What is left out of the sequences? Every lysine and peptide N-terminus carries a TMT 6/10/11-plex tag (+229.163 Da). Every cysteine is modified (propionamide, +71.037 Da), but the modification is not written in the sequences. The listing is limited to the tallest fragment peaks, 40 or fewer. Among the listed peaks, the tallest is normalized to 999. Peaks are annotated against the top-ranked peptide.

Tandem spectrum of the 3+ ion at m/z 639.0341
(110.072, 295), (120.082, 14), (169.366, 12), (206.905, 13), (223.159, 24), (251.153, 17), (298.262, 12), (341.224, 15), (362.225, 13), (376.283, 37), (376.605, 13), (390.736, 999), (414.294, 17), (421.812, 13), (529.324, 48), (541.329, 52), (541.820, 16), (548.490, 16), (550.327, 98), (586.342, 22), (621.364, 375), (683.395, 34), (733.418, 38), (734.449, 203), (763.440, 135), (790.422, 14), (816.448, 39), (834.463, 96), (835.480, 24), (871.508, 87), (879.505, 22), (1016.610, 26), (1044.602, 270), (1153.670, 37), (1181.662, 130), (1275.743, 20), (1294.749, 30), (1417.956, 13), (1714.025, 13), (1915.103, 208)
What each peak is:
376.283  y1+
550.327  y2+
621.364  y3+
734.449  y4+
871.508  y5+
541.329  y7++
414.294  b2+
529.324  b3+
586.342  b4+
733.418  b5+
834.463  b6+
1044.602  b8+
1181.662  b9+
1294.749  b10+
683.395  b11++
816.448  b6-H2O+
1016.610  a8+
1153.670  a9+
1915.103  parent+
223.159  LH-CO internal
251.153  LH internal
110.072  imm. H
120.082  imm. F
First choice: ALN[Deamidated]GFTPLHIACK
Est. probability: 0.99
PTMs: deamidation on N3
Monoisotopic mass: 1914.0803 Da
Mass error: +0.1 ppm
Matched intensity: 62%
Bonds covered: 10 of 12
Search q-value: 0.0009
Neutral mass: 1914.080 Da
Order taken from the database: A1-L2, P7-L8

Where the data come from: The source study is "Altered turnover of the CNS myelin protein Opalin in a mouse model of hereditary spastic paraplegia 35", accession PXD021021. This sample is of Mus musculus origin. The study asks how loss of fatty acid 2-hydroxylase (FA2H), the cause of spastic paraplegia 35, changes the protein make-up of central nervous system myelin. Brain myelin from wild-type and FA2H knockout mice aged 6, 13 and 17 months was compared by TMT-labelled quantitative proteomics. Sample conditions: material: brain myelin; mixed conditions: wild type and FA2H knockout at 6, 13 and 17 months. Protease for the digest: trypsin. Run on LTQ Orbitrap Velos. The peak lists were processed by MaxQuant, which moves fragments of known charge to their 1+ m/z.